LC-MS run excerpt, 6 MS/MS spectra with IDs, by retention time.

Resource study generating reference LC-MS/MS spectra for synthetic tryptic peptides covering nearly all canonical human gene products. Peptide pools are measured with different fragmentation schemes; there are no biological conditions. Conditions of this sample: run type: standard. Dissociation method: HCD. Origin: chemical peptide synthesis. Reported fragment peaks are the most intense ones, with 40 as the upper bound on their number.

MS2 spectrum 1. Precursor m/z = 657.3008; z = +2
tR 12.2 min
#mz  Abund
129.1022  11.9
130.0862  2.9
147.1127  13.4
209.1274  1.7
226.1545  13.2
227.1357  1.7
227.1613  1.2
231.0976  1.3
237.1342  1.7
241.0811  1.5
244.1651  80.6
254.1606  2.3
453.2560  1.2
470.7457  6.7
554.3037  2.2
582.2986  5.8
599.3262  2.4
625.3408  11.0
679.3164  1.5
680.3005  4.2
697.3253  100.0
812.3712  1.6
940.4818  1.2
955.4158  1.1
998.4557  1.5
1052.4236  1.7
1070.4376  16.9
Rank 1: EEDPRAGAEDPK - probable, 90%
Modified residues: none
Backbone bonds with an ion: 4 of 11
Measured neutral mass: 1312.587 Da
Labelled peaks: {"244.1651": "y2", "1070.4376": "b10", "147.1127": "y1", "226.1545": "y2-18", "129.1022": "y1-18", "470.7457": "y9^2+", "582.2986": "internal PRAGAE", "680.3005": "b6-18", "130.0862": "y1-17", "254.1606": "internal PR", "1052.4236": "b10-18", "227.1357": "y2-17", "241.0811": "b2-18", "231.0976": "a2", "453.2560": "internal PRAGA", "940.4818": "y9", "955.4158": "b9"}

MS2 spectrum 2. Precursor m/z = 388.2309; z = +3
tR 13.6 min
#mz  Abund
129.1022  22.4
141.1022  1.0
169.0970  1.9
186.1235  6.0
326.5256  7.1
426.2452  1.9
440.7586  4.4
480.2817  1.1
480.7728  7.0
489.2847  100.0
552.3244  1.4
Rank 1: GKPGARGLPGPR - probable, 90%
Modified residues: none
Backbone bonds with an ion: 3 of 11
Measured neutral mass: 1161.671 Da
Labelled peaks: {"489.2847": "y10^2+", "326.5256": "y10^3+", "480.7728": "y10-17^2+", "186.1235": "b2", "440.7586": "y9^2+", "426.2452": "y4", "169.0970": "b2-17", "552.3244": "internal PGARGL"}

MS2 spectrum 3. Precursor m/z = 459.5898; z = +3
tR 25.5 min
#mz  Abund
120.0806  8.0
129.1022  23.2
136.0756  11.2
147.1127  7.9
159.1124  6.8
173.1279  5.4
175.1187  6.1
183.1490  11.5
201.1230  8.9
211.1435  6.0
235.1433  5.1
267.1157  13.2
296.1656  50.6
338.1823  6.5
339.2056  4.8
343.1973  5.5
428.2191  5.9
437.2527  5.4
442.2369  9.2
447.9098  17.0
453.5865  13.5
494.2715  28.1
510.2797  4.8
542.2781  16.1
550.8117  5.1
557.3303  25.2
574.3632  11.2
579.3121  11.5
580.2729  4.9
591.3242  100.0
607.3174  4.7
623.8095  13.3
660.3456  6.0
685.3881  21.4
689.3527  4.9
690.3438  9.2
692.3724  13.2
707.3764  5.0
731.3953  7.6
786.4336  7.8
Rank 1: KSIEVQTPGVYR - secure, 99%
Modified residues: none
Backbone bonds with an ion: 7 of 11
Measured neutral mass: 1375.748 Da
Labelled peaks: {"591.3242": "y5", "296.1656": "y5^2+", "494.2715": "y4", "557.3303": "b5", "685.3881": "b6", "453.5865": "parent-18^3+", "692.3724": "y6", "136.0756": "imm(Y)", "201.1230": "internal SI", "786.4336": "b7", "338.1823": "y2", "175.1187": "y1", "343.1973": "b6^2+", "437.2527": "y3", "173.1279": "internal SI-28"}

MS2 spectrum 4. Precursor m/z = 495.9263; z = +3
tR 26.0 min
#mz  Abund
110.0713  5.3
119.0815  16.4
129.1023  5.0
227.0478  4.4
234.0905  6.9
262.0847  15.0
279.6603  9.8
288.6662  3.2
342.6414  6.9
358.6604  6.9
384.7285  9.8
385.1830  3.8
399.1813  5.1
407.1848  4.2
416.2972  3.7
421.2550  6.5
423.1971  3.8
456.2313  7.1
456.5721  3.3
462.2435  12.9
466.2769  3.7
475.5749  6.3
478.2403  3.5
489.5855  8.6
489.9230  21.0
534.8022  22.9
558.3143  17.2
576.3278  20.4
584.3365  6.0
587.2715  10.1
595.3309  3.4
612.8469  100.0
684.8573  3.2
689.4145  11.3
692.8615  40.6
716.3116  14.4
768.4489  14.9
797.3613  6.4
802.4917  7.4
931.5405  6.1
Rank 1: TC(cam)GVHELIC(cam)IRK - secure, 99%
Modified residues: carbamidomethylation on C2 and carbamidomethylation on C9
Backbone bonds with an ion: 9 of 11
Measured neutral mass: 1484.757 Da
Labelled peaks: {"612.8469": "y10^2+", "692.8615": "y11^2+", "534.8022": "y8^2+", "489.9230": "parent-18^3+", "576.3278": "y4", "558.3143": "y4-18", "262.0847": "b2", "462.2435": "y11^3+", "689.4145": "y5", "802.4917": "y6", "234.0905": "a2", "342.6414": "b6^2+", "797.3613": "b7", "931.5405": "y7", "584.3365": "y9^2+", "110.0713": "imm(H)", "399.1813": "b7^2+", "129.1023": "y1-18", "423.1971": "internal GVHE", "466.2769": "y7^2+", "416.2972": "y3", "288.6662": "y4^2+"}

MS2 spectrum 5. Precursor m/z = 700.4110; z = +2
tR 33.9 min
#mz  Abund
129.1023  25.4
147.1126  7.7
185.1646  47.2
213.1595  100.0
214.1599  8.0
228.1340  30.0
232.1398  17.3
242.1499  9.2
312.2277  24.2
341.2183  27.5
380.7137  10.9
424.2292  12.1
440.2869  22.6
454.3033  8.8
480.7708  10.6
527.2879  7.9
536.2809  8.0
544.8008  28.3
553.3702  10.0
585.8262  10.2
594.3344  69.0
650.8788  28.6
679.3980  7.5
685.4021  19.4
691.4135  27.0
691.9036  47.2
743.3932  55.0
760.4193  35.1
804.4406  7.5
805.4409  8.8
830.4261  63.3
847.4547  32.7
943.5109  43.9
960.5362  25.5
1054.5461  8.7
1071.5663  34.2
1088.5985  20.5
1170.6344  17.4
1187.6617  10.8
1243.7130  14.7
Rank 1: VLVQLSPQFRGR - secure, 99%
Modified residues: none
Backbone bonds with an ion: 7 of 11
Measured neutral mass: 1398.807 Da
Labelled peaks: {"213.1595": "b2", "594.3344": "y10^2+", "830.4261": "y7-17", "743.3932": "y6-17", "185.1646": "a2", "691.9036": "parent-17^2+", "943.5109": "y8-17", "760.4193": "y6", "1071.5663": "y9-17", "847.4547": "y7", "228.1340": "internal VQ", "650.8788": "y11^2+", "544.8008": "y9^2+", "341.2183": "internal LVQ", "960.5362": "y8", "312.2277": "b3", "440.2869": "b4", "1088.5985": "y9", "1170.6344": "y10-17", "232.1398": "y2", "424.2292": "y7^2+", "380.7137": "y6^2+", "1187.6617": "y10", "480.7708": "y8^2+", "585.8262": "y10-17^2+", "553.3702": "b5", "242.1499": "internal QL", "454.3033": "internal LVQL"}

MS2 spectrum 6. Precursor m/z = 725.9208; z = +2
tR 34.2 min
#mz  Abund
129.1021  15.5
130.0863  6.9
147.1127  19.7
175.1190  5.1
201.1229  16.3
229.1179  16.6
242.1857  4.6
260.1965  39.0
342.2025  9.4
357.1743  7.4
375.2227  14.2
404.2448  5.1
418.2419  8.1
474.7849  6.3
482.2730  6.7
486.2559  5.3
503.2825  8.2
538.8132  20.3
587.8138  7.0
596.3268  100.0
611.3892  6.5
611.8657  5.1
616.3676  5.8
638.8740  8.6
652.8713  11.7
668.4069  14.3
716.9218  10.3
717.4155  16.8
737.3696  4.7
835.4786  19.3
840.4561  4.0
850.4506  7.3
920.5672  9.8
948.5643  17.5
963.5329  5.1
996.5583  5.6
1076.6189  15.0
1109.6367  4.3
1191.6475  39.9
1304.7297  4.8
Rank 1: DLLIRSHLQDLK - secure, 99%
Modified residues: none
Backbone bonds with an ion: 10 of 11
Measured neutral mass: 1449.827 Da
Labelled peaks: {"596.3268": "b10^2+", "1191.6475": "b10", "260.1965": "y2", "538.8132": "b9^2+", "147.1127": "y1", "835.4786": "b7", "948.5643": "b8", "229.1179": "b2", "201.1229": "a2", "129.1021": "y1-18", "1076.6189": "b9", "668.4069": "y11^2+", "375.2227": "y3", "652.8713": "b11^2+", "716.9218": "parent-18^2+", "920.5672": "a8", "342.2025": "b3", "503.2825": "y4", "418.2419": "b7^2+", "357.1743": "internal LQD", "587.8138": "b10-17^2+", "130.0863": "y1-17", "611.3892": "b5", "474.7849": "b8^2+", "616.3676": "y5", "996.5583": "y8", "486.2559": "y4-17", "611.8657": "y10^2+", "1304.7297": "b11", "242.1857": "y2-18", "1109.6367": "y9", "840.4561": "y7"}